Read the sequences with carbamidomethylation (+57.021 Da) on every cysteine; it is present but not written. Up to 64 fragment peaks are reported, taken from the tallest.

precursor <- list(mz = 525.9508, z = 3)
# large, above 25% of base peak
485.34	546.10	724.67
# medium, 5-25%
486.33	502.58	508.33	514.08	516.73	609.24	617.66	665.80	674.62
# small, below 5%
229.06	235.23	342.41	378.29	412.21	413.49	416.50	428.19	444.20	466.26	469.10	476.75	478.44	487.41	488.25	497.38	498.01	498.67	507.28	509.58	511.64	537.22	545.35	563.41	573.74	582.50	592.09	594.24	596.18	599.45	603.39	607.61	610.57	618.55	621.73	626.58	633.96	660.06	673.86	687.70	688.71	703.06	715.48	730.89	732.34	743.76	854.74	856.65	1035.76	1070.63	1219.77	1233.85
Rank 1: (ac)-HYQQRTLTFALR
ID confidence: 90%
Mods: acetylation on the N-terminus
Mass error: -0.8 ppm
Matched intensity: 17%
Backbone bonds with an ion: 3 of 11
From protein: m7GpppX diphosphatase (Dcps, Q9DAR7)
Position in protein: 310-321
Measured neutral mass: 1574.831 Da
Residues the ladder does not order: H1-Y2, Q3-L7, T8-F9, A10-R12
Peak annotations: {"485.34": "b7++", "617.66": "y10++", "609.24": "b9++", "1233.85": "y10+"}

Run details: The sample was obtained from Mus musculus. Sample conditions: strain: 4T1; material: extracellular vesicles; treatment: vehicle (cremophor); time: 72 h; medium: EV-depleted medium with 5% FBS. The experiment used LTQ Orbitrap Elite as its mass spectrometer. Fragment tolerance: 0.5 m/z.